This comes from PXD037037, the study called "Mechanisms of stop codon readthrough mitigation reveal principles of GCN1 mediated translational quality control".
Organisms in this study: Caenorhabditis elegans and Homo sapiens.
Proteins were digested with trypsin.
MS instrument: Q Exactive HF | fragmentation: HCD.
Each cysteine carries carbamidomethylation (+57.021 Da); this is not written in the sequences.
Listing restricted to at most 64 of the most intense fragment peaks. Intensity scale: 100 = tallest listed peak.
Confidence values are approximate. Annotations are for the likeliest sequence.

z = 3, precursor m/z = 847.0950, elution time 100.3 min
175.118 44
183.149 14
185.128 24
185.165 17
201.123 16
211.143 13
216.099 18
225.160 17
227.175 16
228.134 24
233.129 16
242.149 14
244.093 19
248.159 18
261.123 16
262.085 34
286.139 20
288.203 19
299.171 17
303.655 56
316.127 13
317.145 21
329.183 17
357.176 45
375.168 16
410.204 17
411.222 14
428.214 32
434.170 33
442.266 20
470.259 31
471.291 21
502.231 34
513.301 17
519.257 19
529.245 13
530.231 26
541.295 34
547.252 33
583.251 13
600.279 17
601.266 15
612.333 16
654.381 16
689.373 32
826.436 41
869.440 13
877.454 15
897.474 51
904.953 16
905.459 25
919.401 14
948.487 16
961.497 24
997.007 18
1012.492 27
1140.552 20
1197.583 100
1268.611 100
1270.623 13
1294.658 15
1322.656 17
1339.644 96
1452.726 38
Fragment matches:
175.12  y1 +R
288.20  y2 +L
689.37  y5 +CQL
826.44  y6 +H
897.47  y7 +A
1012.49  y8 +D
1140.55  y9 +Q
1197.58  y10 +G
1268.61  y11 +A
1339.64  y12 +A
1452.73  y13 +L
869.44  y16^2+ +GDI
904.95  y17^2+ +A
961.50  y18^2+ +L
997.01  y19^2+ +A
434.17  b4
547.25  b5 +L
529.25  b5-H2O
530.23  b5-NH3
600.28  b6-H2O
601.27  b6-NH3
519.26  a5
185.13  internal-LA
216.10  internal-QD-CO
227.18  internal-IL
228.13  internal-NL
242.15  internal-QL
244.09  internal-QD
262.09  internal-M(+15.99)N
286.14  internal-GDI
299.17  internal-NLA
357.18  internal-LAGD
375.17  internal-M(+15.99)NL
905.46  y17^2+ isotope
Interpretation: ATM(+15.99)NLALAGDILAAGQDAHCQLLR
Assignment confidence: near certain, 99%
Alternative assignments: none found
Formula: C106H179N33O35S2
Monoisotopic mass: 2538.2683 Da
Matched intensity: 65%
Bonds covered: 16 of 23
From protein: Guanine nucleotide-exchange factor SEC12 (PREB, Q9HCU5)
Position in protein: 71-94